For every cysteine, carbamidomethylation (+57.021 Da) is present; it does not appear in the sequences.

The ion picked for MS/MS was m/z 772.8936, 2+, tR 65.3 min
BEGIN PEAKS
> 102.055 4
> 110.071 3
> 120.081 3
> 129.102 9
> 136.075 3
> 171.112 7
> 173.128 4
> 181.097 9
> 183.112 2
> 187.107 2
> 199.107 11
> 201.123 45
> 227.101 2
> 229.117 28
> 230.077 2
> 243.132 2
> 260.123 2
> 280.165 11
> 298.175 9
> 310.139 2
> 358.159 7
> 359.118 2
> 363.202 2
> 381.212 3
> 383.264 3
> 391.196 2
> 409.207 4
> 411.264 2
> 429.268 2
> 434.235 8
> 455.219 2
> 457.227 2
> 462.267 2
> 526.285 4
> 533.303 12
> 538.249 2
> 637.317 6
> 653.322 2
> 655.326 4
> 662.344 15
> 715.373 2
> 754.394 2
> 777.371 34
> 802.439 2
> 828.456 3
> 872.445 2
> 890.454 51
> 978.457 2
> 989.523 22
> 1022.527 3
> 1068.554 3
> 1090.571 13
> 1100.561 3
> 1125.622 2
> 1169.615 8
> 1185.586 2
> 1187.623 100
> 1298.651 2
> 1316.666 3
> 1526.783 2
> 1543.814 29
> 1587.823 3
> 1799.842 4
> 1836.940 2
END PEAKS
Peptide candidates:
* DLEPTVIDEVRTGT (0.99)
Modifications: none
Elemental formula: C65H109N17O26
Monoisotopic mass: 1543.7730 Da
Precursor mass error: -0.2 ppm
Explained intensity: 79%
Cleavages seen: 10 of 13
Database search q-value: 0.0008
Matched peaks: 1187.623 y11, 890.454 y8, 201.123 a2, 777.371 y7, 229.117 b2, 989.523 y9, 662.344 y6, 1090.571 y10, 533.303 y5, 199.107 internal PT, 280.165 internal PTV-H2O, 181.097 internal PT-H2O, 298.175 internal PTV, 1169.615 y11-H2O, 434.235 y4, 358.159 b3, 171.112 internal PT-CO, 637.317 b6-H2O, 102.055 y1-H2O, 655.326 b6, 526.285 internal PTVID, 1316.666 y12, 538.249 b5-H2O, 1298.651 y12-H2O, 243.132 internal LE, 260.123 y3-H2O, 872.445 y8-H2O, 227.101 internal EP, 715.373 y13++, 457.227 internal VIDE

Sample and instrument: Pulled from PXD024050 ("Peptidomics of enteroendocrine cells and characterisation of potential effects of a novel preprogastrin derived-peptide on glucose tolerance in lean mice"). This one is from Mus musculus. Prep note: protease digestion skipped. Mass spectrometer: Q Exactive.